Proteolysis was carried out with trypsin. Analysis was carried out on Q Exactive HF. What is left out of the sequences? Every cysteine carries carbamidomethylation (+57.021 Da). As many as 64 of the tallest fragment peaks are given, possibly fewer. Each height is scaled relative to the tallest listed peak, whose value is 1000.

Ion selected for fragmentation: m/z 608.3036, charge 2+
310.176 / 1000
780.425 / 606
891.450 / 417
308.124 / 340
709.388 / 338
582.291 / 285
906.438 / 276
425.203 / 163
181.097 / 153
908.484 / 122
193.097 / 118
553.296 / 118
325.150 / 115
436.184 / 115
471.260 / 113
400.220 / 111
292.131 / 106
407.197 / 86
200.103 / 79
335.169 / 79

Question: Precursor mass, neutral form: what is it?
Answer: 1214.593 Da [(m/z − 1.00728) × 2].

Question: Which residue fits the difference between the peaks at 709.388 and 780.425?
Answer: Observed 71.037, residue mass 71.037, matched to alanine (A).

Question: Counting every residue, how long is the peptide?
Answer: A total of 11 residues.

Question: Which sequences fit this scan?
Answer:
1) SGYQAGVKDYK | 99%

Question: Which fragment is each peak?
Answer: 310.18 is y2; 780.43 is y7; 891.45 is y8-NH3; 308.12 is b3; 709.39 is y6; 906.44 is b9; 425.20 is y3; 908.48 is y8; 553.30 is y4; 436.18 is b4; 400.22 is internal-GVKD; 292.13 is internal-YQ; 407.20 is y3-H2O; 200.10 is internal-QA

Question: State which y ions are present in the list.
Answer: y2, y3, y4, y6, y7 and y8.

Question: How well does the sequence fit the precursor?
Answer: Theory gives m/z 608.3039; the error is then -0.4 ppm.